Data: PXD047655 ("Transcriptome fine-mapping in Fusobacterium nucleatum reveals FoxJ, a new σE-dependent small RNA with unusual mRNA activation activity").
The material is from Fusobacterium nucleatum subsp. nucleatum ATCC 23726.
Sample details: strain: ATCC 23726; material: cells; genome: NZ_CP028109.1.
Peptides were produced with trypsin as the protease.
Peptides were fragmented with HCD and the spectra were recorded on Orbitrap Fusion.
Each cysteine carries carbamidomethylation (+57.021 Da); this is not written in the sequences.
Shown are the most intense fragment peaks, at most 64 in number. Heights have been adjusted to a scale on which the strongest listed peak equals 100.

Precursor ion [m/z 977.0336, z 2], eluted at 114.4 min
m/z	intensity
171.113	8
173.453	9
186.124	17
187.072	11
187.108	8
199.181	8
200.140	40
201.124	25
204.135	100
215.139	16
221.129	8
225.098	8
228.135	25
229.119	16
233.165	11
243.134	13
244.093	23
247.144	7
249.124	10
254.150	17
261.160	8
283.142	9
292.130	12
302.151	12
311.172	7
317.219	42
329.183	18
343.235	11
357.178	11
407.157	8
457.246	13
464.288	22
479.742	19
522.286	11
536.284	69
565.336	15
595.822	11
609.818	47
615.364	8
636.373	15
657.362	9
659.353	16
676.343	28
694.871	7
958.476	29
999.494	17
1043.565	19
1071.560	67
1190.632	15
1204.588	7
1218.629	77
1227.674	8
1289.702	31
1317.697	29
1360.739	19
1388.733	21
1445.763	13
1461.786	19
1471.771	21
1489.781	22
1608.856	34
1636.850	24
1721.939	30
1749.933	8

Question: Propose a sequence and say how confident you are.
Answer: DIYQRPANLFVATFIGK (99%)

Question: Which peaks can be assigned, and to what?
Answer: 204.135 y2, 317.219 y3, 464.288 y4, 565.336 y5, 636.373 y6, 229.119 b2, 676.343 b5, 958.476 b8, 479.742 b8 2+, 1071.560 b9, 536.284 b9 2+, 1218.629 b10, 609.818 b10 2+, 1317.697 b11, 659.353 b11 2+, 1388.733 b12, 694.871 b12 2+, 1489.781 b13, 1636.850 b14, 1749.933 b15, 186.124 y2-H2O, 187.108 y2-NH3, 1471.771 b13-H2O, 201.124 a2, 1043.565 a9, 1190.632 a10, 1289.702 a11, 1360.739 a12, 1461.786 a13, 1608.856 a14, 1721.939 a15, 171.113 internal VA, 200.140 internal NL-CO, 221.129 internal TF-CO, 228.135 internal NL, 233.165 internal LF-CO, 247.144 internal FV, 249.124 internal TF, 261.160 internal LF, 283.142 internal PAN, 292.130 internal YQ

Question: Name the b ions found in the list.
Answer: b2, b5, b8, b9, b10, b11, b12, b13, b14 and b15.

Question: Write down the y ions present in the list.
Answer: y2, y3, y4, y5 and y6.

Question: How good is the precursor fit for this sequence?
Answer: Error +0.3 ppm vs. calculated m/z 977.0333.

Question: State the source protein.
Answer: Fe(3+) ions import ATP-binding protein FbpC (fbpC, Q8RGC8), residues 221 to 237.